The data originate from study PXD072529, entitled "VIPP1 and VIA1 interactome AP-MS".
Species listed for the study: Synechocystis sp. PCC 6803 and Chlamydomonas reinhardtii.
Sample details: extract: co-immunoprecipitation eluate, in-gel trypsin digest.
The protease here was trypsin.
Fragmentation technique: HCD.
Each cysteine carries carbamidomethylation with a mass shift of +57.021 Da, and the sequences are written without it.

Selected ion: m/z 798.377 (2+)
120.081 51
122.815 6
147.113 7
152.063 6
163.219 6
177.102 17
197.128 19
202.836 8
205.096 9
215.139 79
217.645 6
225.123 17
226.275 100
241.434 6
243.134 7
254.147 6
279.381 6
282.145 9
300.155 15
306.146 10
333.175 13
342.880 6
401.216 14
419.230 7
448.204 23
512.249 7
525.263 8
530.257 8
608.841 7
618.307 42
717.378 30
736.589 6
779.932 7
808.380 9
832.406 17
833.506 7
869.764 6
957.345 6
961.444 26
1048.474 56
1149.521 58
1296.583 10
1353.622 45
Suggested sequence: EIGFTSEDVGLDADK
How sure: high
Modified residues: none | Chemical formula: C68H106N16O28 | Intensity explained: 69% | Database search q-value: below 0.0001 | Protein match: S-adenosylmethionine synthase (METM, A8HYU5) | Position in protein: 78-92 | Organism: Chlamydomonas reinhardtii | Stretches of unproven order: E1-I2, G10-L11, A13-D14
Explained peaks: 215.139: a(2) | 1149.521: y(11) | 1048.474: y(10) | 120.081: imm. F | 1353.622: y(13) | 618.307: y(6) | 717.378: y(7) | 961.444: y(9) | 448.204: y(4) | 832.406: y(8) | 177.102: internal GF-CO | 225.123: b(2)-H2O | 300.155: b(3) | 333.175: y(3) | 1296.583: y(12) | 306.146: internal GFT | 282.145: b(3)-H2O | 205.096: internal GF | 530.257: b(5)-H2O | 243.134: b(2) | 147.113: y(1) | 419.230: internal IGFT